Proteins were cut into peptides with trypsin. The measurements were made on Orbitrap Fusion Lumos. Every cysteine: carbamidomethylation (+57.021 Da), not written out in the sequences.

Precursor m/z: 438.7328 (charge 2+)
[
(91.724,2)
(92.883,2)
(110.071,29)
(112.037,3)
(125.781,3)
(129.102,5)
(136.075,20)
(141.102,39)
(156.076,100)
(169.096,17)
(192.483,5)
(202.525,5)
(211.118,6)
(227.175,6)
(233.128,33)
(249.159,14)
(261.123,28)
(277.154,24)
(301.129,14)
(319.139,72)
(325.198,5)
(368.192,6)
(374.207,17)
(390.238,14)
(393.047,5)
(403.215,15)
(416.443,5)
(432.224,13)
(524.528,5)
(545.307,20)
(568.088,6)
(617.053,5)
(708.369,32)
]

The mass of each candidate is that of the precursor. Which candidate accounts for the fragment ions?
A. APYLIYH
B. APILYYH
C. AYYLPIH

Candidate A, APYLIYH. Matches among the b and y ions: 7 for A, 5 for B and 2 for C.

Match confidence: almost certain
Marked peaks:
imm H: 110.071
imm Y: 136.075
a2: 141.102
y1: 156.076
b2: 169.096
internal LI: 227.175
internal PY-CO: 233.128
internal YL-CO: 249.159
internal PY: 261.123
internal YL: 277.154
y2-H2O: 301.129
y2: 319.139
internal PYL: 374.207
internal YLI: 390.238
y6(2+): 403.215
y3: 432.224
y4: 545.307
y5: 708.369